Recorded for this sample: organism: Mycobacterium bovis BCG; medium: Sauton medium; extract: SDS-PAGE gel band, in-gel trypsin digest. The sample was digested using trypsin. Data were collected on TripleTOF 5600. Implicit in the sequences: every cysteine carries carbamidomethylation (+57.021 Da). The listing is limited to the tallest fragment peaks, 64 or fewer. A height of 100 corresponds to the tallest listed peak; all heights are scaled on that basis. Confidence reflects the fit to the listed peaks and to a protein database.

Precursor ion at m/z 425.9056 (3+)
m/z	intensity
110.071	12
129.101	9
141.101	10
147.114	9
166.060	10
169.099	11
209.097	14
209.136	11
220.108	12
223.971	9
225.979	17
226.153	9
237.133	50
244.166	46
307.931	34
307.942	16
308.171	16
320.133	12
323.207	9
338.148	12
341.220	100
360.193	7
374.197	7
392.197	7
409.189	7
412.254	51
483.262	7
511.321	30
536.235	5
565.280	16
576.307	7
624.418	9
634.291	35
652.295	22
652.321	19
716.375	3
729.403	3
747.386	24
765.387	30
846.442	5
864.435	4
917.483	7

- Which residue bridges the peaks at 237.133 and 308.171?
  The spacing comes out at 71.038. That corresponds to alanine (A), residue mass 71.037.

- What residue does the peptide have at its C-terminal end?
  Lysine, symbol K.

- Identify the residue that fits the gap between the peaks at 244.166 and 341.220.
  Taking the difference yields 97.054, in agreement with proline (P), residue mass 97.053.

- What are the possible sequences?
    VHAEAGSLVAPPK: 99%

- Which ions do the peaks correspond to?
  341.220 (y3); 412.254 (y4); 237.133 (b2); 244.166 (y2); 634.291 (b7-H2O); 765.387 (b8); 511.321 (y5); 747.386 (b8-H2O); 652.295 (b7); 565.280 (b6); 308.171 (b3); 110.071 (H immonium); 209.136 (a2); 169.099 (internal AP); 141.101 (internal AP-CO); 147.114 (y1); 624.418 (y6); 226.153 (y2-H2O); 129.101 (y1-H2O); 323.207 (y3-H2O); 374.197 (b8-H2O^2); 917.483 (b10-H2O); 846.442 (b9-H2O)

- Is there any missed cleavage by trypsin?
  No missed cleavages.

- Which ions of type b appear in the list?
  b2, b3, b6, b7 and b8.

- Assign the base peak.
  m/z 341.220: y3, the last 3 residues (PPK), charge 1+.

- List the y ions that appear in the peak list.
  y1, y2, y3, y4, y5 and y6.